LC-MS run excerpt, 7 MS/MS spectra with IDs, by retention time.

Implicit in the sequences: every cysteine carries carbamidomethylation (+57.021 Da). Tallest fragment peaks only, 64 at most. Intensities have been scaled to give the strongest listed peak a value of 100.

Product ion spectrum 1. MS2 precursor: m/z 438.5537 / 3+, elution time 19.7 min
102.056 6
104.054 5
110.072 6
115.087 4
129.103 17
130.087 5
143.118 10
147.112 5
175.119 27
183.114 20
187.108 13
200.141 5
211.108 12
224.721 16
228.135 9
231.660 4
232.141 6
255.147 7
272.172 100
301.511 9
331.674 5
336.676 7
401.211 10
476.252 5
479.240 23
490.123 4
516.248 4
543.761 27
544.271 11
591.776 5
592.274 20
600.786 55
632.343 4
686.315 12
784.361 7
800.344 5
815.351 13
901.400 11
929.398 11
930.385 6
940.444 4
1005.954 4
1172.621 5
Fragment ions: {"102.056": "immonium E", "175.119": "y1", "200.141": "a2", "211.108": "b2-17", "228.135": "b2", "255.147": "y2-17", "272.172": "y2", "336.676": "y5^2", "401.211": "y3", "479.240": "y8^2", "516.248": "y4", "543.761": "y9^2", "591.776": "y10-18^2", "592.274": "y10-17^2", "600.786": "y10^2", "784.361": "y6-17", "940.444": "y8-17"}
Best candidate: LNEGVERDEPR
Estimated probability: 0.99
Theoretical neutral mass: 1312.6371 Da | Error: +1.6 ppm | Bonds covered: 8 of 10 | Order taken from the database: G4-E6

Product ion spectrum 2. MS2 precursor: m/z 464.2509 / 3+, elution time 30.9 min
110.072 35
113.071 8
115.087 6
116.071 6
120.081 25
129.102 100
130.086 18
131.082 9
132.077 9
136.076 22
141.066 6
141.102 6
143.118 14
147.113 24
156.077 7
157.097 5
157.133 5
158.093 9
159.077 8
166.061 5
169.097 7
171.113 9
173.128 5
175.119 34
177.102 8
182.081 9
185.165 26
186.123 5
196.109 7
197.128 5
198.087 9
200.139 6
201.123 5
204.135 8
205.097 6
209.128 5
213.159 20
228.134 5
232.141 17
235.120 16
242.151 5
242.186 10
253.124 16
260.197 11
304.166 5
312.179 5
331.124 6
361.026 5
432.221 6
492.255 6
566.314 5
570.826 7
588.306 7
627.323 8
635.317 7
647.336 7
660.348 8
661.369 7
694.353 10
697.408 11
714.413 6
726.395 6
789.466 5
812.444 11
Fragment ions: {"129.102": "y1-18", "130.086": "y1-17", "131.082": "a2", "141.066": "b2-18", "147.113": "y1", "159.077": "b2", "242.186": "y2-18", "260.197": "y2", "566.314": "y10^2", "660.348": "y12^2", "661.369": "y6", "789.466": "y7"}
Best candidate: ASTNDLKNGMVLK
Estimated probability: 0.90
Theoretical neutral mass: 1389.7286 Da | Error: +1.6 ppm | Bonds covered: 7 of 12 | Order taken from the database: N4-L6, N8-V11

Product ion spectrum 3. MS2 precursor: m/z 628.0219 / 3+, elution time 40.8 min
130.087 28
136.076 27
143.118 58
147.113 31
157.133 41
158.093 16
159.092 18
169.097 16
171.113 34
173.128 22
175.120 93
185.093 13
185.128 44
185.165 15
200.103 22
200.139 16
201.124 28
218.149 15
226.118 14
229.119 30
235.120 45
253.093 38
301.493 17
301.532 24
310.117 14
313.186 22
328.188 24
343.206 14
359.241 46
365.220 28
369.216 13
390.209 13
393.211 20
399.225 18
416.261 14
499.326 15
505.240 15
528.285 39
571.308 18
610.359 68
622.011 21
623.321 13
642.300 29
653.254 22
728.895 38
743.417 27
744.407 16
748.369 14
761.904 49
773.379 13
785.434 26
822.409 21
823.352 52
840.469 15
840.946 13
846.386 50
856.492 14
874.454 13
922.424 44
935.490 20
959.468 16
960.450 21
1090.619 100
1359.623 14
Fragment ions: {"157.133": "a2", "158.093": "y1-17", "175.120": "y1", "185.128": "b2", "313.186": "b3", "622.011": "parent-18^3", "728.895": "y13^2", "743.417": "y6", "785.434": "y14^2", "840.469": "y15-18^2", "840.946": "y15-17^2", "856.492": "y7", "1090.619": "y9"}
Best candidate: IAQLAASHPHLVCVPIR
Estimated probability: 0.90
Theoretical neutral mass: 1881.0407 Da | Error: +1.7 ppm | Bonds covered: 7 of 16 | Order taken from the database: I1-A2, A5-H8, P9-H10, V12-I16
Another precursor seems to contribute: AVVDHGDEVIGFHDGWK (3+, m/z 627.64): y1 147.113, b2 171.113, y3 390.209, y4 505.240, y5 642.300, b8 823.352, y7 846.386, b9 922.424, y8 959.468, y12 1359.623

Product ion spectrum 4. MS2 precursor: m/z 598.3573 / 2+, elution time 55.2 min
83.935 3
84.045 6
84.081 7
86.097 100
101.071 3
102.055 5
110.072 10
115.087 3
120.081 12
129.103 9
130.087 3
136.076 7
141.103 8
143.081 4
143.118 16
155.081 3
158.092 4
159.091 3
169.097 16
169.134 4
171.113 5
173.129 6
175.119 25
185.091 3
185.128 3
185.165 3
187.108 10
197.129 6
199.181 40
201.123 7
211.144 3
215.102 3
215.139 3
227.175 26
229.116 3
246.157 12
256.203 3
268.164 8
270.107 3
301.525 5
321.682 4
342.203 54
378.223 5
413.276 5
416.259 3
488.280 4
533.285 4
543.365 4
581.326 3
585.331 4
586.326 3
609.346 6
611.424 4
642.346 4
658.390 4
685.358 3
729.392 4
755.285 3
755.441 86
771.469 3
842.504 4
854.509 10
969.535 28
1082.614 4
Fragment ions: {"84.045": "immonium E-18", "86.097": "immonium L/I", "102.055": "immonium E", "141.103": "internal PA-28", "143.118": "internal AV-28", "158.092": "y1-17", "169.097": "internal PA", "169.134": "internal VP-28", "171.113": "internal AV", "175.119": "y1", "187.108": "internal DV-28", "197.129": "internal VP", "199.181": "a2", "201.123": "internal LD-28", "215.102": "internal DV", "227.175": "b2", "229.116": "internal LD", "246.157": "y2", "268.164": "internal VPA", "342.203": "b3", "378.223": "y7^2", "488.280": "y4", "581.326": "internal PAVLEA", "658.390": "y6", "755.441": "y7", "854.509": "y8", "969.535": "y9", "1082.614": "y10"}
Best candidate: ILDVPAVLEAR
Estimated probability: 0.99
Theoretical neutral mass: 1194.6972 Da | Error: +2.4 ppm | Bonds covered: 8 of 10 | Order taken from the database: A6-V7, L8-E9

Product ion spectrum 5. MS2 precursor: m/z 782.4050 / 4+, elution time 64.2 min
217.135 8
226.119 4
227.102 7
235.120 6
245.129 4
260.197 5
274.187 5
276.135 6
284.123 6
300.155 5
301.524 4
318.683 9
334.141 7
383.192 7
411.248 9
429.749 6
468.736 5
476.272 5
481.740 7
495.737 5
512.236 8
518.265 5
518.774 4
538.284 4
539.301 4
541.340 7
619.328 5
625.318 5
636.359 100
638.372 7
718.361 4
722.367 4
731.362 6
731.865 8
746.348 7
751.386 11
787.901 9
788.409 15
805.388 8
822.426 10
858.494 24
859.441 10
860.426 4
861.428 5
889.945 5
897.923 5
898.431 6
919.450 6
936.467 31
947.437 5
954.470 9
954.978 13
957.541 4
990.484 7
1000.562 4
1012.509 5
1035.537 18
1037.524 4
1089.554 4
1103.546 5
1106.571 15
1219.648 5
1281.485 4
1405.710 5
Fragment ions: {"217.135": "internal PF-28", "226.119": "internal PQ", "227.102": "internal PE", "235.120": "internal PH", "245.129": "internal PF", "274.187": "y2", "276.135": "internal GFA", "284.123": "internal PEG", "300.155": "internal GEL", "318.683": "y5^2", "334.141": "internal FGE", "383.192": "internal PEGV", "411.248": "y3", "468.736": "y8^2", "512.236": "internal PEGVE", "518.265": "y9^2", "539.301": "y4", "619.328": "y5-17", "625.318": "b6", "636.359": "y5", "722.367": "b7", "751.386": "y6", "787.901": "b15^2", "788.409": "b15^2 isotope", "805.388": "y7-17", "822.426": "y7", "859.441": "b8", "861.428": "b16^2", "889.945": "b17^2", "919.450": "y8-17", "936.467": "y8", "954.470": "b18^2", "954.978": "y18-18^2", "1012.509": "y19^2", "1035.537": "y9", "1037.524": "b20-18^2", "1089.554": "y10-17", "1103.546": "b10", "1106.571": "y10", "1219.648": "y11", "1405.710": "y13"}
Best candidate: LPEGVEPHPFPVGFAFGELAVNADPQHVR
Estimated probability: 0.99
Theoretical neutral mass: 3125.5723 Da | Error: +5.9 ppm | Bonds covered: 17 of 28 | Order taken from the database: L1-E6, P9-F10, P11-A15, V28-R29

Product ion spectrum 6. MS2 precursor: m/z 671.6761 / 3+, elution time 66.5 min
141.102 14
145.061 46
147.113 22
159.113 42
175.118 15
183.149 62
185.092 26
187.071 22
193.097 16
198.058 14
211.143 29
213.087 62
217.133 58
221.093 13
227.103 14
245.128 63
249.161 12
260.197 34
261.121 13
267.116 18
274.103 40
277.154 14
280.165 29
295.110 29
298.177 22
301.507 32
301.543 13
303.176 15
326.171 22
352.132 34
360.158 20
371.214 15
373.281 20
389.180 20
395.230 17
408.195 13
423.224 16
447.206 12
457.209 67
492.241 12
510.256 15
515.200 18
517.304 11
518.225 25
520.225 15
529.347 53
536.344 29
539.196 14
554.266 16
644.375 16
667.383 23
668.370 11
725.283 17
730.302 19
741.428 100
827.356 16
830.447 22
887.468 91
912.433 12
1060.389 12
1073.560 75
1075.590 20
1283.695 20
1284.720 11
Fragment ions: {"145.061": "b2", "147.113": "y1", "260.197": "y2", "274.103": "b3", "280.165": "internal PIS-18", "298.177": "internal PIS", "326.171": "internal DPI", "352.132": "internal GYM", "360.158": "internal FPD", "373.281": "y3", "408.195": "internal MYI", "423.224": "internal PDPI", "457.209": "internal PFPD", "510.256": "internal PDPIS", "518.225": "b5", "536.344": "y4", "667.383": "y5", "730.302": "b7", "827.356": "b8", "830.447": "y6", "887.468": "y7", "1073.560": "y9", "1283.695": "y11"}
Best candidate: SGEPFPDPISVGYMYILK
Estimated probability: 0.99
Theoretical neutral mass: 2011.9965 Da | Error: +4.9 ppm | Bonds covered: 13 of 17 | Order taken from the database: S1-G2, P4-F5, P6-D7, S10-V11

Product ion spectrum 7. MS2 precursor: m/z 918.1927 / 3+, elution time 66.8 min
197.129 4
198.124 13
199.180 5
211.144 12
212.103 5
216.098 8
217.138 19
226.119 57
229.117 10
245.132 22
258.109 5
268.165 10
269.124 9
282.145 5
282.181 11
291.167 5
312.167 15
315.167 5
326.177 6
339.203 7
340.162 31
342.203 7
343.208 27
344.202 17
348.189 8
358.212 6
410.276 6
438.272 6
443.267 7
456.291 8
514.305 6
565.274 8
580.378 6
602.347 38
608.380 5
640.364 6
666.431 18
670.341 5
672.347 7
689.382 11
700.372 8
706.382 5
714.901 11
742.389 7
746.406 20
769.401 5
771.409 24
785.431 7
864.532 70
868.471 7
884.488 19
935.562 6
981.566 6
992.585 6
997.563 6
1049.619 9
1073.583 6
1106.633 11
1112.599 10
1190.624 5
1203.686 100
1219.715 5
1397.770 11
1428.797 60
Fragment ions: {"197.129": "internal VP", "198.124": "internal PQ-28", "211.144": "internal PL", "212.103": "internal PGG", "217.138": "a2", "226.119": "internal PQ", "229.117": "internal ID", "245.132": "b2", "258.109": "internal AGE", "269.124": "internal PGGG", "282.181": "internal LPA", "326.177": "y3-17", "340.162": "internal QPGG", "342.203": "internal LID", "343.208": "y3", "344.202": "b3", "438.272": "internal LVPQ", "443.267": "b4", "456.291": "y4", "514.305": "b5", "602.347": "y13^2", "666.431": "y6", "700.372": "b7", "706.382": "y15-17^2", "714.901": "y15^2", "771.409": "b8", "864.532": "y8", "884.488": "b9", "935.562": "y9", "992.585": "y10", "997.563": "b10", "1049.619": "y11", "1106.633": "y12", "1112.599": "b11", "1203.686": "y13", "1428.797": "y15"}
Best candidate: MIVVAGEALIDLVPQPGGGAPTPLLPAR
Estimated probability: 0.99
Theoretical neutral mass: 2751.5357 Da | Error: +7.5 ppm | Bonds covered: 19 of 27 | Order taken from the database: M1-I2, G6-E7, L12-V13, P14-Q15, P21-T22, P23-L24, P26-R28

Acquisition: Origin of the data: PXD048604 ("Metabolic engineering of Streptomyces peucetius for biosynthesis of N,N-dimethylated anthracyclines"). The sample under study is from Streptomyces peucetius subsp. caesius. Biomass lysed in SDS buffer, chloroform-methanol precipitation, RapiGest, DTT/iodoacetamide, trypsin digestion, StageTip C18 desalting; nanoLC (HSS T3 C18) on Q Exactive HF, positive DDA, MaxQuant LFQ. Peptides were generated by digestion with trypsin. Tandem mass spectra were obtained on Q Exactive HF by means of HCD fragmentation.